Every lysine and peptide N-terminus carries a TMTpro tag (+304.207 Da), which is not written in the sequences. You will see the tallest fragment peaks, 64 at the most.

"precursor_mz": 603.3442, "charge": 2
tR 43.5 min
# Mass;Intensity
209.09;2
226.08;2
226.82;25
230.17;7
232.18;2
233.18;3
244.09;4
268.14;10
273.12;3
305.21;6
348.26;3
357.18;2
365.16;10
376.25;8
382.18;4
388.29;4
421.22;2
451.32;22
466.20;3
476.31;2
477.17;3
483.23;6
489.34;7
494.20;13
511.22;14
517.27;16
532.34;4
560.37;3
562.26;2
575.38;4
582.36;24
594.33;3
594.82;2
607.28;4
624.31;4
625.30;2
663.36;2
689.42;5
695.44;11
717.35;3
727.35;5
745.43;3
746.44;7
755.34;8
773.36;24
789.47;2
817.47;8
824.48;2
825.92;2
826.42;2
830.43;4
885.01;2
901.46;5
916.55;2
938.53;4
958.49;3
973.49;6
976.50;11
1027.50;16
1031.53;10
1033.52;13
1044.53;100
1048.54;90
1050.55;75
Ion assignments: 517.27: y5 | 717.35: y7 +AE | 830.43: y8 +L | 376.25: b1 +A | 489.34: b2 +L | 560.37: b3 +A | 689.42: b4 +E | 746.44: b5 +G | 817.47: b6 +A | 916.55: b7 +V | 273.12: y2-NH3 | 348.26: a1 | 789.47: a6 | 594.33: parent-H2O++ | 305.21: tag ion
Call: ALAEGAVDR
Probability: 0.90
Formula: C45[13C]7H89N13[15N]2O17 | Calculated mass: 1204.6736 Da | Mass error: +0.2 ppm | Cleavages seen: 7 of 8 | Protein match: Putative Zn-dependent protease (tldD, Q6MPA1) | Position in protein: 207-215 | Organism: Bdellovibrio bacteriovorus | Precursor neutral mass: 1204.674 Da | Order taken from the database: D8-R9

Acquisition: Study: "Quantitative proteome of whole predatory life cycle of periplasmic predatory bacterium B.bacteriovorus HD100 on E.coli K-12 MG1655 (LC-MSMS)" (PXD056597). The sample under study is from Bdellovibrio bacteriovorus HD100. Experimental condition: strain: HD100 and K-12 MG1655; material: cell pellet; genotype: wild type; medium: Ca/HEPES buffer. Digestion of the proteins employed trypsin. The instrument in this experiment was Orbitrap Fusion Lumos.